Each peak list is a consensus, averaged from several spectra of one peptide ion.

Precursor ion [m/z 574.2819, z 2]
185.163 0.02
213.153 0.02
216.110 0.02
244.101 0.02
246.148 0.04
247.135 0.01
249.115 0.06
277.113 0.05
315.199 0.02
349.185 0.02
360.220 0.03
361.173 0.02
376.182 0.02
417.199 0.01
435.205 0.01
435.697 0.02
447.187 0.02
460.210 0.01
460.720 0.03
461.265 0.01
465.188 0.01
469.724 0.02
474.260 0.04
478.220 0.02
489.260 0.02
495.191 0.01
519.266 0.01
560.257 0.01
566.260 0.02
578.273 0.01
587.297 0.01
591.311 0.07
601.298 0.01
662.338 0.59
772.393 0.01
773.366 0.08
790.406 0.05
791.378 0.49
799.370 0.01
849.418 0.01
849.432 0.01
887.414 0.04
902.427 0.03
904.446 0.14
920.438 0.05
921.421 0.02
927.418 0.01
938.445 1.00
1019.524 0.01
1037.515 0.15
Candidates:
1. GWNQALEMAK (99%)
Matched intensity: 32% | Bonds covered: 6 of 9 | Order not shown by the fragments: G1-W2, M8-K10
Assignments:
| m/z | ion |
|---|---|
| 216.110 | a2 |
| 244.101 | b2 |
| 349.185 | y3 |
| 460.210 | y4-H2O |
| 478.220 | y4 |
| 591.311 | y5 |
| 662.338 | y6 |
| 772.393 | y7-H2O |
| 773.366 | y7-NH3 |
| 790.406 | y7 |
| 799.370 | b7 |
| 887.414 | y8-NH3 |
| 904.446 | y8 |

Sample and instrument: This one is from Zea mays. Fragment ions were generated by CID.